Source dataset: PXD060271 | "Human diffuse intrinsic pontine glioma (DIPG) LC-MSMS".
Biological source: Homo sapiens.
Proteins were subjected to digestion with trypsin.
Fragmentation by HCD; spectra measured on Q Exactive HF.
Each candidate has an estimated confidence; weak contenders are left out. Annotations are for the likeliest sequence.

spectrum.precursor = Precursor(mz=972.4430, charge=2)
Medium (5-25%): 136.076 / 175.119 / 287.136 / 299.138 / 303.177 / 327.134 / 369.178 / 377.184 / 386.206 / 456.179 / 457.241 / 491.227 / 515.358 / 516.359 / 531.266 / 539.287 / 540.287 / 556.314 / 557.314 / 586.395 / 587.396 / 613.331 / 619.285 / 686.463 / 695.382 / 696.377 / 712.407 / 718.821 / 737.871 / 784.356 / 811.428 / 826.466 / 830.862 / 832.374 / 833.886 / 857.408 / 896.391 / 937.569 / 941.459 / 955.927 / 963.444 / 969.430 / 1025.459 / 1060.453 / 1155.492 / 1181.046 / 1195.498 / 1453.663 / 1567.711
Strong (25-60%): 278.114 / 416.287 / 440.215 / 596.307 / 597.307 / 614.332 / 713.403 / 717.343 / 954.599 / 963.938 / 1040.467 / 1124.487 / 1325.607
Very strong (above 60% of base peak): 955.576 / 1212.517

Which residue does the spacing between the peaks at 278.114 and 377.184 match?
The gap equals 99.070 and corresponds to valine (V), which has a residue mass of 99.068.

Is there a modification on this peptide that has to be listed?
None.

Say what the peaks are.
y1 +R	175.119
y4 +NQN	531.266
y5 +W	717.343
y6 +D	832.374
y7 +H	969.430
y8 +A	1040.467
y9 +D	1155.492
y10 +G	1212.517
y11 +L	1325.607
y12 +Q	1453.663
y13 +N	1567.711
y13^2+	784.356
y14^2+ +V	833.886
b2 +YN	278.114
b3 +V	377.184
b4 +N	491.227
b5 +Q	619.285
y10-17	1195.498
y12-17^2+	718.821
precursor-18^2+	963.444
precursor-17^2+	963.938
Imm-Y	136.076

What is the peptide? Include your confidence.
1. YNVNQLGDAHDWNQNR, very high, 99%

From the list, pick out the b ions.
b2, b3, b4 and b5.